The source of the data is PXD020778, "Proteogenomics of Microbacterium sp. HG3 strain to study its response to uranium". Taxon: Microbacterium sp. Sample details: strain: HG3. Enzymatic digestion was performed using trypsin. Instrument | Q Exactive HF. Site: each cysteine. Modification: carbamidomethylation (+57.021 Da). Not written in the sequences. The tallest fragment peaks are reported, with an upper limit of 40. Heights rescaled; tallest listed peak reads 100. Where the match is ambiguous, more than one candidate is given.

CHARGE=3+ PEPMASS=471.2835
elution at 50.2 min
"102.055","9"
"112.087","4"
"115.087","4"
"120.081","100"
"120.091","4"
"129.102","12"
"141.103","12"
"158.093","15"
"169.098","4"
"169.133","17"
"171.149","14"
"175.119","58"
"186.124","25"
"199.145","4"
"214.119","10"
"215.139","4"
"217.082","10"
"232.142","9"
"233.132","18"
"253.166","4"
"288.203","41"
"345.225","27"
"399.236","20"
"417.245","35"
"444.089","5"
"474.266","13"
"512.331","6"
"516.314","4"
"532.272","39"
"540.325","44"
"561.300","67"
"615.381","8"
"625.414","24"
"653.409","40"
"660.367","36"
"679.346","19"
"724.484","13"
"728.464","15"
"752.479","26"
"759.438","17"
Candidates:
- IRVNGIVVSELGR (confident)
Mods: none | Formula: C61H110N20O18 | Monoisotopic mass: 1410.8307 Da | Share of listed intensity explained: 57% | Backbone bonds with an ion: 8 of 12 | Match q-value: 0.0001 | Observed mass: 1410.829 Da
Peaks accounted for: imm E 102.06 | imm R-NH3 112.09 | y1-NH3 158.09 | int(VV-CO) 171.15 | y1 175.12 | int(VN-CO) 186.12 | int(VV) 199.15 | int(VN) 214.12 | int(SE) 217.08 | y2 232.14 | b2-NH3 253.17 | y3 345.23 | y4 474.27 | a5 512.33 | b5 540.33 | y5 561.30 | a6 625.41 | b6 653.41 | y6 660.37 | a7 724.48 | b7 752.48 | y7 759.44